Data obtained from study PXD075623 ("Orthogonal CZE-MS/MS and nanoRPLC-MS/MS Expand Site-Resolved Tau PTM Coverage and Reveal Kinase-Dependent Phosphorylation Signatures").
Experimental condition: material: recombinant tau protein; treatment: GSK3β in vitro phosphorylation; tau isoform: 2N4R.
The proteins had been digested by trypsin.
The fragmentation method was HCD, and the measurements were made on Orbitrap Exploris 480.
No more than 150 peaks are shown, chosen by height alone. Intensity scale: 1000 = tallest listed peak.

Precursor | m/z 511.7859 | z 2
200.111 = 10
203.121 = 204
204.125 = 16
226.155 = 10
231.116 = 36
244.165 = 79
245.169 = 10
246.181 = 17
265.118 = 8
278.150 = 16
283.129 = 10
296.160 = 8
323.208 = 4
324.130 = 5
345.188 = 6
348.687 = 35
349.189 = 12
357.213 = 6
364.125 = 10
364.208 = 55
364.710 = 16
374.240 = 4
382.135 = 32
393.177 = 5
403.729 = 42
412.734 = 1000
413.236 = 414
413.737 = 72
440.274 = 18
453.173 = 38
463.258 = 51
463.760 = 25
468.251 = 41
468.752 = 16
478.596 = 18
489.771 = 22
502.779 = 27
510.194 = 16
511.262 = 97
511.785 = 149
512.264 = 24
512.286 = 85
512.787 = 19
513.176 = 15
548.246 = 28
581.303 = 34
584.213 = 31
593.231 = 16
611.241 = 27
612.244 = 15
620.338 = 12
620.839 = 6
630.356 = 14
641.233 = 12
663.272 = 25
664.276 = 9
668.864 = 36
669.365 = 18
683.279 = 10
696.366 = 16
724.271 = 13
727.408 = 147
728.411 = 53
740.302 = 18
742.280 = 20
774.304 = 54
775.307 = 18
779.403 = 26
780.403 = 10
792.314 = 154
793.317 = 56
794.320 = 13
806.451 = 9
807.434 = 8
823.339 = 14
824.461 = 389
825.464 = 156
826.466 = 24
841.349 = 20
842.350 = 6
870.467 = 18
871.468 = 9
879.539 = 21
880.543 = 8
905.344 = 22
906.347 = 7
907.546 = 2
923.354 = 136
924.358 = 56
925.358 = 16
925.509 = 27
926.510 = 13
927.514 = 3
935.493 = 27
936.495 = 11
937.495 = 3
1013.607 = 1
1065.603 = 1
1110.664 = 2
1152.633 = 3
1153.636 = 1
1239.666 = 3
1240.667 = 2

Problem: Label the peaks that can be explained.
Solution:
412.734 y7^2
413.236 y7^2 iso1
824.461 y7
825.464 y7 iso1
511.785 precursor^2
727.408 y6
512.286 precursor^2 iso1
244.165 y2
413.737 y7^2 iso2
364.208 y6^2
728.411 y6 iso1
463.258 y8^2
403.729 y7-H2O^2
581.303 PPTRE internal
502.779 precursor-H2O^2
925.509 y8
779.403 b7
463.760 y8^2 iso1
826.466 y7 iso2
512.787 precursor^2 iso2
364.710 y6^2 iso1
278.150 b3-H2O
630.356 y5
926.510 y8 iso1
226.155 y2-H2O
245.169 y2 iso1
780.403 b7 iso1
806.451 y7-H2O
296.160 b3
807.434 y7-NH3
927.514 y8 iso2

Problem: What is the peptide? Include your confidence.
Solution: PTPPTREPK
Estimated confidence: firm, 99%
Could also be: none found

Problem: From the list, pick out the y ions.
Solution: y2, y5, y6, y7 and y8.

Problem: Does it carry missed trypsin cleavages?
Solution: Yes, 1: after R6.